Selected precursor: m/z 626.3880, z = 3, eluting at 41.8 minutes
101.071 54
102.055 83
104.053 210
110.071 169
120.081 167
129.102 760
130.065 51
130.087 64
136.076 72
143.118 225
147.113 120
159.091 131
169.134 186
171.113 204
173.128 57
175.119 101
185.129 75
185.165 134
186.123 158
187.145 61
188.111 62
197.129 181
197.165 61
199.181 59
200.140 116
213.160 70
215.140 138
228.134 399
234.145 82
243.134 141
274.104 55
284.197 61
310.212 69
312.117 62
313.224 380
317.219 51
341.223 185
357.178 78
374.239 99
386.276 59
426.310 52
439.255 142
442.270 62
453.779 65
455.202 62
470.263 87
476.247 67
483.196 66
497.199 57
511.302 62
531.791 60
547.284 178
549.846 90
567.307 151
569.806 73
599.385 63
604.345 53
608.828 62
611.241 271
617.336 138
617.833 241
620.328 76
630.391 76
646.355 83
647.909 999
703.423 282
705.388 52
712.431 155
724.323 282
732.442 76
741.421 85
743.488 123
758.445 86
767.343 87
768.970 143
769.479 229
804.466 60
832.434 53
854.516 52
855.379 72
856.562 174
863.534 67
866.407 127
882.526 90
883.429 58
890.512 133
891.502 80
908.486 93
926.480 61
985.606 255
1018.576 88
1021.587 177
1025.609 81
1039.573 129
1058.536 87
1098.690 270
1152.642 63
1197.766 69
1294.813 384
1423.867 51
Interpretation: LGGILEPVLEIQLKGGLK
Probability: 75%
Alternatives: LGGILEPVLEIQIKGGLK - 20%
Mass alone cannot separate the I and L versions.
Measured neutral mass: 1876.142 Da
Fragment ions, taking the likeliest candidate: 101.07 [Q immonium], 102.06 [E immonium], 129.10 [y1-H2O], 130.09 [y1-NH3], 143.12 [a2], 147.11 [y1], 171.11 [b2], 200.14 [a3], 228.13 [b3], 284.20 [int GIL], 310.21 [int PVL], 313.22 [a4], 317.22 [y3], 341.22 [b4], 374.24 [y4], 439.26 [int LEPV], 549.85 [y10^2], 599.39 [y11^2], 647.91 [y12^2], 703.42 [y13-H2O^2], 712.43 [y13^2], 743.49 [y7], 768.97 [y14^2], 856.56 [y8], 882.53 [y17^2], 985.61 [y9], 1021.59 [b10], 1098.69 [y10], 1197.77 [y11], 1294.81 [y12], 1423.87 [y13]

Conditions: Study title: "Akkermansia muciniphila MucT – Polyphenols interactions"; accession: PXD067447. Biological source: Akkermansia muciniphila ATCC BAA-835. Experimental condition: strain: MucT (ATCC BAA-835); material: cells; medium: basal medium; treatment: vehicle control; time: 21 h. Protein digestion was performed with trypsin. Run on Orbitrap Exploris 480, fragmented with HCD.